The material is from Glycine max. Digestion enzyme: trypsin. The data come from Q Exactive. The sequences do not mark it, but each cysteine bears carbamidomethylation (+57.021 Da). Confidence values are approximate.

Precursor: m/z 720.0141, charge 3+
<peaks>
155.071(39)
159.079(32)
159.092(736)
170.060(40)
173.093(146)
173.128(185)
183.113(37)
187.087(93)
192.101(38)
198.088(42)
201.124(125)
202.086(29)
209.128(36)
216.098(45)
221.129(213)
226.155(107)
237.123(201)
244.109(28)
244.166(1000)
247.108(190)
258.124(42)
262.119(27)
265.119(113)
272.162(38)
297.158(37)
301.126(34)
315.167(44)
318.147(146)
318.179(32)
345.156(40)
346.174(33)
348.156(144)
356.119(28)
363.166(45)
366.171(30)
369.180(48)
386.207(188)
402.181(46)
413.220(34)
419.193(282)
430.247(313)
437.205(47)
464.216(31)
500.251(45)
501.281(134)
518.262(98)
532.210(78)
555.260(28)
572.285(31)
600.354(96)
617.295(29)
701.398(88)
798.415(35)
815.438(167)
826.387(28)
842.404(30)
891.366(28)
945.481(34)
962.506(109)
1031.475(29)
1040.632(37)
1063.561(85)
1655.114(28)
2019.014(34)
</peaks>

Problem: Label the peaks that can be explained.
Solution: 244.166 [y2], 430.247 [y3], 501.281 [y4], 600.354 [y5], 701.398 [y6], 815.438 [y7], 962.506 [y8], 1063.561 [y9], 173.093 [b2], 437.205 [b4], 226.155 [y2-H2O], 413.220 [y3-NH3], 798.415 [y7-NH3], 945.481 [y8-NH3], 318.147 [b3-H2O], 419.193 [b4-H2O], 518.262 [b5-H2O], 173.128 [internal-TV-CO], 183.113 [internal-TV-H2O], 198.088 [internal-NT-H2O], 201.124 [internal-TV], 216.098 [internal-NT], 237.123 [internal-TY-CO], 244.109 [internal-GW], 247.108 [internal-TY-H2O], 258.124 [internal-AW], 262.119 [internal-FN], 265.119 [internal-TY], 272.162 [internal-TVA], 297.158 [internal-NTV-H2O], 315.167 [internal-NTV], 345.156 [internal-GWT], 363.166 [internal-TFN], 386.207 [internal-NTVA], 402.181 [internal-GGWT], 464.216 [internal-TFNT], 159.092 [imm. W]

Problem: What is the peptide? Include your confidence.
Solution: ATYTVGDSGGWTFNTVAWPK [0.99]